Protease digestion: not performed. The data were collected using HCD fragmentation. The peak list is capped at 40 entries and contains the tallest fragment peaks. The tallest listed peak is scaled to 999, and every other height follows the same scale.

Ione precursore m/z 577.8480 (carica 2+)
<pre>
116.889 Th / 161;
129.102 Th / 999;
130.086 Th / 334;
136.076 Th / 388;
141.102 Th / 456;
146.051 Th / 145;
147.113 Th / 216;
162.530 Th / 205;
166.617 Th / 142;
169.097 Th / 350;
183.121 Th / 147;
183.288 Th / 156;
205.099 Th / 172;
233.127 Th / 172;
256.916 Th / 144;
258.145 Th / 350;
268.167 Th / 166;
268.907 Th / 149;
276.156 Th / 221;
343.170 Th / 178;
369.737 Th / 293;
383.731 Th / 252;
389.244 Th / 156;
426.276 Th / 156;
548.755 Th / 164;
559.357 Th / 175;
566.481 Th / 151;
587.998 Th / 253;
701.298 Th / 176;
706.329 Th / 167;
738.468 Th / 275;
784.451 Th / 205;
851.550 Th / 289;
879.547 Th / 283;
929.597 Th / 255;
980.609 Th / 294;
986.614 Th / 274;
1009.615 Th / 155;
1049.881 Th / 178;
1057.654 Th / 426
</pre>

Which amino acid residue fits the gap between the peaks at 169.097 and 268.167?
A residue mass of 99.068, that of valine (V), matches the observed gap of 99.070.

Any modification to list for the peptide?
Nope.

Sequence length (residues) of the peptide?
A total of 10 residues.

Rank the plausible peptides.
PAVQRTLLEK
Confidence: confident, 99%

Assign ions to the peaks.
129.10: y1-H2O
130.09: y1-NH3
141.10: a2
147.11: y1
169.10: b2
258.15: y2-H2O
268.17: b3
276.16: y2
383.73: b7^2+
389.24: y3
851.55: a8
879.55: b8
986.61: y8
1057.65: y9